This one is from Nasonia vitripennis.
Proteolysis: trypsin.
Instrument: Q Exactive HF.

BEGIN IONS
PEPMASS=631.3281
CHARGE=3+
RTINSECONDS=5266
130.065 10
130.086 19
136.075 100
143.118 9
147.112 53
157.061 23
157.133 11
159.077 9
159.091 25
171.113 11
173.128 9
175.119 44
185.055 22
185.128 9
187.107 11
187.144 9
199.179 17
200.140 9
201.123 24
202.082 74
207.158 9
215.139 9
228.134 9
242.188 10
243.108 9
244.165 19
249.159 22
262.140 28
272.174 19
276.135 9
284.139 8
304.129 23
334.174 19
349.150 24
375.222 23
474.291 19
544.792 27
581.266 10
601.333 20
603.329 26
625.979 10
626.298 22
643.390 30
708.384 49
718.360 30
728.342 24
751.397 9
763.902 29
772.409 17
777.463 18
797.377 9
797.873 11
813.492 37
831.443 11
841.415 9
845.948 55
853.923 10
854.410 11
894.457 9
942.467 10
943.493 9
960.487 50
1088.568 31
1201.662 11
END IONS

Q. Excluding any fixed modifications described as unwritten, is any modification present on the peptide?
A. No, nothing to report.

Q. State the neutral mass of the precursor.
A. Evaluating 3 × (m/z − 1.00728) gives 1890.962 Da.

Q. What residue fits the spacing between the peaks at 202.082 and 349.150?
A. Delta = 147.068; match: phenylalanine (F) (residue mass 147.068).

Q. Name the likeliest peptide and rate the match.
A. SNFQDVLKELDEVLDK - confident

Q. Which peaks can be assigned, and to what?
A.
y1	147.112
y2	262.140
y3	375.222
y4	474.291
y5	603.329
y6	718.360
y7	831.443
y8	960.487
y9	1088.568
y9^2	544.792
y10	1201.662
y10^2	601.333
y12^2	708.384
y13^2	772.409
y14^2	845.948
b2	202.082
b3	349.150
y1-NH3	130.086
y8-H2O	942.467
y13-NH3^2	763.902
y15-NH3^2	894.457
b2-NH3	185.055
int LK	242.188
int FQ	276.135

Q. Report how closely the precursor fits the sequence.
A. Expected m/z 631.3264; deviation +2.6 ppm.

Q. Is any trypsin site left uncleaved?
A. No cut occurred after K8, so the count is 1.